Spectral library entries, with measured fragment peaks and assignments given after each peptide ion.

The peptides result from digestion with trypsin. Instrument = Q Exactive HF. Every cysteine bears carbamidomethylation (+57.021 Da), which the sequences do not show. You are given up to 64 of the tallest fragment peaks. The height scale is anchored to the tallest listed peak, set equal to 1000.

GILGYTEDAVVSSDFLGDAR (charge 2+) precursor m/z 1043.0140
(171.112, 140) <b2>;(175.119, 125) <y1>;(188.139, 30)
(221.092, 28) <internal GY>;(228.134, 78);(239.175, 58)
(246.155, 856) <y2>;(261.159, 90) <internal FL>;(265.118, 28) <internal YT>
(284.196, 32) <b3>;(286.139, 27) <internal DAV>;(289.153, 133)
(304.125, 47);(313.224, 34) <a4>;(322.140, 61) <internal GYT>
(341.219, 135) <b4>;(346.124, 71) <internal TED>;(363.202, 77)
(391.198, 130);(402.238, 86);(418.205, 139) <y4>
(435.223, 29) <internal LGYT>;(459.262, 29);(476.287, 180) <a5>
(492.245, 29);(504.281, 30) <b5>;(531.289, 59) <y5>
(548.193, 29);(566.202, 27);(637.243, 32)
(678.355, 418) <y6>;(718.320, 50);(732.342, 29) <y14-NH3(2+)>
(736.308, 62);(793.383, 110) <y7>;(814.397, 63)
(831.388, 34) <b8-H2O>;(849.390, 60) <b8>;(880.415, 223) <y8>
(892.435, 25) <a9>;(902.419, 82) <b9-H2O>;(909.510, 28)
(920.432, 36) <b9>;(967.445, 915) <y9>;(1001.489, 31) <b10-H2O>
(1019.510, 34) <b10>;(1046.529, 25);(1066.514, 1000) <y10>
(1112.582, 28);(1165.584, 428) <y11>;(1236.621, 379) <y12>
(1238.620, 31);(1351.641, 373) <y13>;(1353.636, 29)
(1454.695, 32);(1463.697, 26);(1480.688, 295) <y14>
(1536.840, 29);(1581.735, 458) <y15>;(1744.772, 62)
(1745.786, 75);(1801.815, 177) <y17>;(1802.795, 90)
(1803.838, 32)
P(correct): 0.99